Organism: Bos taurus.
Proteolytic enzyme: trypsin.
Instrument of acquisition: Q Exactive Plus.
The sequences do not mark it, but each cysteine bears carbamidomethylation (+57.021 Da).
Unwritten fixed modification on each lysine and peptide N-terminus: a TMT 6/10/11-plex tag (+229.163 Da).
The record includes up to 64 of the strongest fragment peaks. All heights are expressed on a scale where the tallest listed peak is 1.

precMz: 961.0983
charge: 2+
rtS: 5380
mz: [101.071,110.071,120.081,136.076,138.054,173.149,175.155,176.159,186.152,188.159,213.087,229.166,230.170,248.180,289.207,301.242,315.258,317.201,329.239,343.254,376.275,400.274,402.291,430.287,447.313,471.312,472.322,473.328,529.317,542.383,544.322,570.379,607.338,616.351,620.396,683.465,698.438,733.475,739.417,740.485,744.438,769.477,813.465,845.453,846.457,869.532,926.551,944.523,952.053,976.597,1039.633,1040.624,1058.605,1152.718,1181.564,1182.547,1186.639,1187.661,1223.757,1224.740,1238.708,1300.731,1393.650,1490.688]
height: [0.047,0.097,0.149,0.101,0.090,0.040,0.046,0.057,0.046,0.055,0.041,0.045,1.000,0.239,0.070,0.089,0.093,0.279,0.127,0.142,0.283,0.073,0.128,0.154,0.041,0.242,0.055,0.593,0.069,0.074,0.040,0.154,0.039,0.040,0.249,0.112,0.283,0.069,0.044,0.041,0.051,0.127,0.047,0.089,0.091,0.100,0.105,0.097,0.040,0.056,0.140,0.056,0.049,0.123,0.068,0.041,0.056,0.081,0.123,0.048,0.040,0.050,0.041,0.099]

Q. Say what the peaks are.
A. 101.071 is immonium Q; 230.170 is cleaved tag; 315.258 is a1; 343.254 is b1; 376.275 is y1; 471.312 is b2; 473.328 is y2; 542.383 is a3; 570.379 is b3; 683.465 is b4; 698.438 is y4; 740.485 is b5; 769.477 is y5; 869.532 is b6; 926.551 is b7; 1039.633 is b8; 1152.718 is b9; 1223.757 is b10

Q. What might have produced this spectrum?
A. LQVLGEGLLAPQPK
Posterior probability: 99%
Probable co-eluting peptide: VAESTQVLELPFK/2 at m/z 960.07, with 400.274 is b2; 529.317 is b3; 616.351 is b4; 620.396 is y3; 733.475 is y4; 845.453 is b6; 944.523 is b7